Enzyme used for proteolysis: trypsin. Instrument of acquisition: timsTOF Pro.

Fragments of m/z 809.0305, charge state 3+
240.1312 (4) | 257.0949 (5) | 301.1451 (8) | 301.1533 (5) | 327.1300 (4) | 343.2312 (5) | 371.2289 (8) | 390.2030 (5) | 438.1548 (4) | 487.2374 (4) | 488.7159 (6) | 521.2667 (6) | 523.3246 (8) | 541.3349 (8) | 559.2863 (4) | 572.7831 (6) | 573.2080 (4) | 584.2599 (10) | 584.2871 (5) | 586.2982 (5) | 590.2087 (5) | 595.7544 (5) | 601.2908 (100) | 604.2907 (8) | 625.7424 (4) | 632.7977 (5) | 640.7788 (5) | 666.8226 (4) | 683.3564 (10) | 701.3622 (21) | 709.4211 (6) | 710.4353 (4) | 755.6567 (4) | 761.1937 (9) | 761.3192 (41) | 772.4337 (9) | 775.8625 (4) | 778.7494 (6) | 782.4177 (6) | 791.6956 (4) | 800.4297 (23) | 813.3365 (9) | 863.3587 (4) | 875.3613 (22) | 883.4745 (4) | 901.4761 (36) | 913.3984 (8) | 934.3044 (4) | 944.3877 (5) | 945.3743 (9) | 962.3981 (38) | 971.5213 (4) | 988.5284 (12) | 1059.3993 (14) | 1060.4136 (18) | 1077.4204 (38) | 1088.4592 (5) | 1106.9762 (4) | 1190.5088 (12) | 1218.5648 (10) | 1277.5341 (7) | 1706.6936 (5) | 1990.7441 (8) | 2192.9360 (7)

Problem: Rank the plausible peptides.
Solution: TLGVGLC[Carbamidomethyl]VTSC[Carbamidomethyl]SLDSNC[Carbamidomethyl]PNDQK
Conf.: high

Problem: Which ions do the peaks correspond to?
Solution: 390.20 -> y3; 601.29 -> y5; 301.15 -> y5++; 761.32 -> y6; 875.36 -> y7; 962.40 -> y8; 1077.42 -> y9; 1190.51 -> y10; 595.75 -> y10++; 1277.53 -> y11; 813.34 -> y14++; 371.23 -> b4; 541.33 -> b6; 701.36 -> b7; 800.43 -> b8; 901.48 -> b9; 988.53 -> b10; 584.26 -> y5-NH3; 944.39 -> y8-H2O; 945.37 -> y8-NH3; 1059.40 -> y9-H2O; 1060.41 -> y9-NH3; 1706.69 -> y15-H2O; 2192.94 -> y20-H2O; 523.32 -> b6-H2O; 683.36 -> b7-H2O; 782.42 -> b8-H2O; 883.47 -> b9-H2O; 343.23 -> a4; 772.43 -> a8; 327.13 -> internal PND

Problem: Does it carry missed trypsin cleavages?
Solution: Zero.

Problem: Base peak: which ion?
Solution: At m/z 601.2908 the ion is y5, which denotes the last 5 residues (PNDQK), charge 1+.

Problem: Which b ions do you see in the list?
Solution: b4, b6, b7, b8, b9 and b10.